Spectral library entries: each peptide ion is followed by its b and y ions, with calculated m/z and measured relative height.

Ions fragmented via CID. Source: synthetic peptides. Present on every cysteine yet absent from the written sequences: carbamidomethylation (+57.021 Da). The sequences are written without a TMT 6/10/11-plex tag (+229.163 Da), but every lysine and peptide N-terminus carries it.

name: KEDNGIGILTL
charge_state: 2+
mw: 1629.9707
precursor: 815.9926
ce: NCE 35
ions:
  501.785: 7  # b5++
  558.327: 14  # b6++
  587.428: 60  # b1
  629.423: 13  # y6
  643.379: 94  # b8++
  686.445: 2  # y7
  699.922: 100  # b9++
  716.471: 2  # b2
  750.445: 29  # b10++
  800.488: 3  # y8
  831.498: 16  # b3
  945.541: 3  # b4
  1002.562: 2  # b5
  1115.646: 8  # b6
  1172.668: 3  # b7
  1285.752: 5  # b8
  1398.836: 2  # b9